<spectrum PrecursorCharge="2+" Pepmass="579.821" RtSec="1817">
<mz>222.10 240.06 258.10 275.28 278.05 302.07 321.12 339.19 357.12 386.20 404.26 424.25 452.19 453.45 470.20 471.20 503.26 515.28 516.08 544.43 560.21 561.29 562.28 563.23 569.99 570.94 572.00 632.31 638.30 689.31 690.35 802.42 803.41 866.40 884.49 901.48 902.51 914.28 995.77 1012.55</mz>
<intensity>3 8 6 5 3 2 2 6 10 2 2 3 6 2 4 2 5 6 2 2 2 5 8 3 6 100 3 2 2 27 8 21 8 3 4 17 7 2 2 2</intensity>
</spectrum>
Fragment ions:
b_2-H2O: 240.06
y_2: 275.28
b_3-H2O: 339.19
b_3: 357.12
y_3-H2O: 386.20
y_3: 404.26
b_4-H2O: 452.19
b_4: 470.20
y_4: 503.26
y_9++: 515.28
precursor-H2O++: 570.94
y_5: 632.31
b_6-H2O: 638.30
y_6: 689.31
y_6 iso1: 690.35
y_7: 802.42
y_7 iso1: 803.41
b_8-H2O: 866.40
y_8: 901.48
y_8 iso1: 902.51
Putative peptide: EKVLGEVEQK - high
Backbone bonds with an ion: 8 of 9
Protein: AbrB family transcriptional regulator (Stage V sporulation protein T) (HNR31_003528, A0A7V9Z9T9)
Location: 154-163
Species: Thermaerobacillus caldiproteolyticus
Neutral mass: 1157.627 Da

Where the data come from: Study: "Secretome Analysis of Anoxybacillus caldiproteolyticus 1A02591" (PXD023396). The material is from Thermaerobacillus caldiproteolyticus. Conditions of this sample: strain: 1A02591; material: culture supernatant (secretome); medium: casein medium (0.3% casein, 0.2% yeast extract, artificial seawater, pH 7.5); time: 12 h growth at 55°C; extract: TCA/acetone precipitated proteins, trypsin digest; genome: JAEILW000000000. Protein digestion was performed with trypsin. Which instrument and fragmentation? LTQ Orbitrap Elite and CID. Fragment tolerance: 0.5 m/z.